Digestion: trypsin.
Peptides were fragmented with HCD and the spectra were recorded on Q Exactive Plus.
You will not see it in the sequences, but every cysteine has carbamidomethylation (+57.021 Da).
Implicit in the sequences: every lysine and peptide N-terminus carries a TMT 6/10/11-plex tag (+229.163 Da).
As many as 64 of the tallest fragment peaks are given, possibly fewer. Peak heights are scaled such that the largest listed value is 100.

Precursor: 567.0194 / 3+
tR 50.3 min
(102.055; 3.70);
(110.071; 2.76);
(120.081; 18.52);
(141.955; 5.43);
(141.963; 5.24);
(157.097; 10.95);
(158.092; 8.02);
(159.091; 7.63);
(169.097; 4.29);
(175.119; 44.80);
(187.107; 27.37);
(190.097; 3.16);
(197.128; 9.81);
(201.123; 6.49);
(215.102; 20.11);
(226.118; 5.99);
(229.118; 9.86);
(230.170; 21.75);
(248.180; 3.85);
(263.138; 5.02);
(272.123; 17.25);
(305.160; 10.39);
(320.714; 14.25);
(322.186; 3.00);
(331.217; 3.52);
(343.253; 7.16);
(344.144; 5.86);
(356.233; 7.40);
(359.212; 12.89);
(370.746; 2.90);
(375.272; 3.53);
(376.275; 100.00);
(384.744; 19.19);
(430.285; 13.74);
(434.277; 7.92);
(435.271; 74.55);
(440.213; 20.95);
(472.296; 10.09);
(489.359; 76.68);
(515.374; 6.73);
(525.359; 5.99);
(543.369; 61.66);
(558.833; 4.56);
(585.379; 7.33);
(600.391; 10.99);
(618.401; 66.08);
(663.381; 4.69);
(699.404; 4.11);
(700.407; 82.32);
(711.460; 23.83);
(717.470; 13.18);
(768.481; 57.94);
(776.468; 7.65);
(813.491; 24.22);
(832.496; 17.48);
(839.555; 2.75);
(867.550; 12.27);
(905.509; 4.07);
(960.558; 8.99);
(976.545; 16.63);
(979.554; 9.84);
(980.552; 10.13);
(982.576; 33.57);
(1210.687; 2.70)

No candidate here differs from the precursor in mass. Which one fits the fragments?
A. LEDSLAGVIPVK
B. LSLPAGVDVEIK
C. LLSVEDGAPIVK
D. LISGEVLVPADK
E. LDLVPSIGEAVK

Candidate B. Looking at matched b and y ions, we get 3 for A, 13 for B, 3 for C, 4 for D and 2 for E.

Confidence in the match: almost certain
Annotated peaks: 102.055: E immonium, 157.097: int. GV, 169.097: int. PA, 187.107: int. VD-28, 201.123: int. SL, 215.102: int. VD, 226.118: int. PAG, 229.118: int. VE, 230.170: whole tag, 272.123: int. GVD, 343.253: b(1), 344.144: int. DVE, 376.275: y(1), 430.285: b(2), 440.213: int. PAGVD, 489.359: y(2), 515.374: a(3), 525.359: b(3)-18, 543.369: b(3), 600.391: y(3)-18, 618.401: y(3), 711.460: b(5), 717.470: y(4), 768.481: b(6), 832.496: y(5), 839.555: a(7), 867.550: b(7), 982.576: b(8), 1210.687: b(10)
Likely also present: EIIDLFR/2 at m/z 567.84, with 175.119: y(1), 322.186: y(2), 435.271: y(3), 472.296: b(2), 585.379: b(3), 663.381: y(5), 700.407: b(4), 776.468: y(6), 813.491: b(5), 960.558: b(6)